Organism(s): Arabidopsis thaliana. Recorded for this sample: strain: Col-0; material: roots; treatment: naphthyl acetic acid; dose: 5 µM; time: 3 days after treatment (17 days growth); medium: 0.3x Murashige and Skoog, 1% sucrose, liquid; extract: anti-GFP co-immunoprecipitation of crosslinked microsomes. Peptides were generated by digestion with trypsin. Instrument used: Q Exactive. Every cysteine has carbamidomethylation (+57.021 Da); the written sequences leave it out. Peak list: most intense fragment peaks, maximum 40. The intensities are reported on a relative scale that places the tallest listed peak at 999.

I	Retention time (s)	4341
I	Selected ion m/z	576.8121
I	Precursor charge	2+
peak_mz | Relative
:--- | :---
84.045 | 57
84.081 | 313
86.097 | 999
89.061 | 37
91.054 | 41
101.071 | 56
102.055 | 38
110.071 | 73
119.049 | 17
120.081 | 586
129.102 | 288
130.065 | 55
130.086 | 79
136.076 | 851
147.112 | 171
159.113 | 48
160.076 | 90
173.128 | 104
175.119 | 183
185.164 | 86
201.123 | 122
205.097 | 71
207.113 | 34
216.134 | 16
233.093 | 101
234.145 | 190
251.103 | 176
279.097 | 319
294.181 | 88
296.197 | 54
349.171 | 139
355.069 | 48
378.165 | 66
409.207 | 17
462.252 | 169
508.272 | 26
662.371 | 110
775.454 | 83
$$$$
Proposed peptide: YDVLSIIDSK (very high)
Modified residues: none | Monoisotopic mass: 1151.6074 Da | Backbone bonds with an ion: 7 of 9 | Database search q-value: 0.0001
Annotation: 147.112 = y(1), 234.145 = y(2), 349.171 = y(3), 462.252 = y(4), 662.371 = y(6), 775.454 = y(7), 279.097 = b(2), 378.165 = b(3), 129.102 = y(1)-18, 130.086 = y(1)-17, 216.134 = y(2)-18, 251.103 = a(2), 173.128 = internal LS-28, 201.123 = internal LS, 84.081 = Imm-K-17, 86.097 = Imm-L/I, 136.076 = Imm-Y